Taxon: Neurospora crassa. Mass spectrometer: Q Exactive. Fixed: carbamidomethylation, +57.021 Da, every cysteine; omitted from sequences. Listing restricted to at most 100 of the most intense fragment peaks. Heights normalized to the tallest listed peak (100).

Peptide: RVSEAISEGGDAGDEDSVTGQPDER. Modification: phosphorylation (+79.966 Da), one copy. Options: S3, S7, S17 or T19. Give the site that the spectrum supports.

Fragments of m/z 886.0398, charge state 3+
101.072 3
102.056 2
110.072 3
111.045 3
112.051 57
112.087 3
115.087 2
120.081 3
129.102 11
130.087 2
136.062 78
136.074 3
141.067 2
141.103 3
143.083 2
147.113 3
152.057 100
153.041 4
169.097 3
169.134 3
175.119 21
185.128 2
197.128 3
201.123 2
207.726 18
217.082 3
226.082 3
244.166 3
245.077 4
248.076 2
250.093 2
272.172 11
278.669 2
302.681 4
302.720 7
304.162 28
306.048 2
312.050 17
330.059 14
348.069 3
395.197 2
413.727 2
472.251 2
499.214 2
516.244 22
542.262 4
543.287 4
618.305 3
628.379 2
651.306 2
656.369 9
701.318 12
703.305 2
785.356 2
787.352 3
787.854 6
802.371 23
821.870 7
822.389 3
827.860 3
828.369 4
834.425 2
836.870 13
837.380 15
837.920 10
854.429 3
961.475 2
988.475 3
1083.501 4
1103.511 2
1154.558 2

The modification is on S7: RVSEAIS(+79.97)EGGDAGDEDSVTGQPDER. With the modification on S7 there is a fit to b4 at 472.251, b5 at 543.287 and b6 at 656.369; with it on S3 there is not. Take y9 at 988.475 and y10 at 1103.511: this evidence fits S7 and not S17. The assignment to S7 agrees with y7 at 802.371, y9 at 988.475 and y10 at 1103.511, while the assignment to T19 does not.

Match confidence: 0.99
Peak labels: y1 = 175.119 | y2 = 304.162 | y4 = 516.244 | y6 = 701.318 | y7 = 802.371 | y9 = 988.475 | y10 = 1103.511 | b4 = 472.251 | b5 = 543.287 | b6 = 656.369 | y4-NH3 = 499.214 | y7-NH3 = 785.356 | b2-NH3++ = 120.081 | b8-H3PO4 = 854.429 | b11-H3PO4 = 1083.501 | b11-H3PO4++ = 542.262 | b12-H3PO4 = 1154.558 | a6 = 628.379 | imm Q = 101.072 | imm E = 102.056 | imm R-NH3 = 112.087